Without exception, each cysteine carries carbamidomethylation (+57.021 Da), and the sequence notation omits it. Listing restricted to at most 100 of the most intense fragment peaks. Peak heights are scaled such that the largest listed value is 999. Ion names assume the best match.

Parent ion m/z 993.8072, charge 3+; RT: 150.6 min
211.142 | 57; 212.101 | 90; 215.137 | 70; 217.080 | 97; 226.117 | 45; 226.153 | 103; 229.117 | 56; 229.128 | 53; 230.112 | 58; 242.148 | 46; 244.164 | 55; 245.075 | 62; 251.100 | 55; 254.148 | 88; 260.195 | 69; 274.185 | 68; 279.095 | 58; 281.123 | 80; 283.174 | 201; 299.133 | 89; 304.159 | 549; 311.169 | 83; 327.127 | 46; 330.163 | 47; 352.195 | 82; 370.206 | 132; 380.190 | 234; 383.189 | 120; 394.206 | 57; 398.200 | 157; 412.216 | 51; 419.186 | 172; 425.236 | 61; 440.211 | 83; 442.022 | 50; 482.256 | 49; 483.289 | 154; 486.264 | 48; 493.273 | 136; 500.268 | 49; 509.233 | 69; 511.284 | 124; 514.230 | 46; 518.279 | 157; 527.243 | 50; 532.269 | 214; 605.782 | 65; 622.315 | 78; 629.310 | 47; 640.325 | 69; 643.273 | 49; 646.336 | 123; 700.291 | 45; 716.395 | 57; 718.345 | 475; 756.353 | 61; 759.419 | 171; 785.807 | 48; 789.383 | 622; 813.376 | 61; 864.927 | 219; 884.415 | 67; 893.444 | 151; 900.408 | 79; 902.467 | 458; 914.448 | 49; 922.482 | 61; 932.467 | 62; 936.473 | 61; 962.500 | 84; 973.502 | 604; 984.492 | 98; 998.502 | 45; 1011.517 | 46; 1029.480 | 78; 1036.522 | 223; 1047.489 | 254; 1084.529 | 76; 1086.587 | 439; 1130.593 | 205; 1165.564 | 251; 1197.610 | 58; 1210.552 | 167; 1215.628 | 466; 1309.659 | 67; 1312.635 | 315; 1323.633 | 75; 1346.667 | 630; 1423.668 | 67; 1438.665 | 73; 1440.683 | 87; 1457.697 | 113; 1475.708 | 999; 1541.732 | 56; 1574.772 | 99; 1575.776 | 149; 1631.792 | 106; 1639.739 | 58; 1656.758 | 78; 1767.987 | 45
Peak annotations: 260.195 [y2+], 518.279 [y4+], 646.336 [y5+], 759.419 [y6+], 922.482 [y7+], 1036.522 [y8+], 1165.564 [y9+], 1312.635 [y10+], 1440.683 [y11+], 1541.732 [y12+], 1656.758 [y13+], 245.075 [b2+], 932.467 [b8+], 1047.489 [b9+], 1210.552 [b10+], 605.782 [b10++], 1323.633 [b11+], 1438.665 [b12+], 500.268 [y4-H2O+], 629.310 [y5-NH3+], 1423.668 [y11-NH3+], 1639.739 [y13-NH3+], 914.448 [b8-H2O+], 217.080 [a2+], 330.163 [internal IDT], 425.236 [internal PIVD]
Possible identities:
  EDSYKPIVDYIDTQFENYLQEELK 99%
Mods: none; Chemical formula: C135H199N29O47; Backbone bonds with an ion: 15 of 23; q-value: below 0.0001; Neutral mass: 2978.400 Da

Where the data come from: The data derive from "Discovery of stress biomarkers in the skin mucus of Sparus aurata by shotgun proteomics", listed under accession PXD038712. The material is from Sparus aurata. Proteins were cut into peptides with trypsin. The experiment used Q Exactive as its mass spectrometer.